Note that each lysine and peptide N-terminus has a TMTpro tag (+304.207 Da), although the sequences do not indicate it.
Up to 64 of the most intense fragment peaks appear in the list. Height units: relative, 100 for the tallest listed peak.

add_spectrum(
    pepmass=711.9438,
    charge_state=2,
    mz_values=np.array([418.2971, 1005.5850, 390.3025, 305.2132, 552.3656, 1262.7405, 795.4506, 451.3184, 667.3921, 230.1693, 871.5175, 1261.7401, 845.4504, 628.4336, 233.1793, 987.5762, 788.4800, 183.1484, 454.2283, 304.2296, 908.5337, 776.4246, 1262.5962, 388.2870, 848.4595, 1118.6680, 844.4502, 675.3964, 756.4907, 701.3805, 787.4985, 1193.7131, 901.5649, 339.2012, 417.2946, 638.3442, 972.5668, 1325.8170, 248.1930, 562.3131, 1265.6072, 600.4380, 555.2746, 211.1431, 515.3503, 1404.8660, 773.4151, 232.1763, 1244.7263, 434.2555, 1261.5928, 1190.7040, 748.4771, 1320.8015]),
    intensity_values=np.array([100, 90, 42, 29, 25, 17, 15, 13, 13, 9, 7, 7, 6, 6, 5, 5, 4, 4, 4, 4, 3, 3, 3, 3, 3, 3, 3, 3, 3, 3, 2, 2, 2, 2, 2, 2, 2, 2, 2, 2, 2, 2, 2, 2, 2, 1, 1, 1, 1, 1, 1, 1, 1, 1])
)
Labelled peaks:
418.2971 → b1
1005.5850 → y6
390.3025 → a1
305.2132 → cleaved tag
552.3656 → y2
795.4506 → y4
451.3184 → y1
667.3921 → y3
871.5175 → b5
628.4336 → b3
987.5762 → y6-H2O
183.1484 → int PI-CO
454.2283 → int PIQD
908.5337 → y5
756.4907 → b4
339.2012 → int PIQ
972.5668 → b6
600.4380 → a3
555.2746 → int PIQDT
211.1431 → int PI
515.3503 → b2
Best candidate: IPIQDTK [almost certain]
Modified residues: only the fixed ones | Formula: C52[13C]14H113N11[15N]4O18 | Error: -0.6 ppm

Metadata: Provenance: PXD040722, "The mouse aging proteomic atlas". The origin of the sample is Mus musculus. Recorded for this sample: strain: C57BL/6J; genotype: wild type; mixed in run: ages 6, 15, 24 and 30 months. Digestion enzyme: trypsin. Note that the instrument was Orbitrap Fusion Lumos.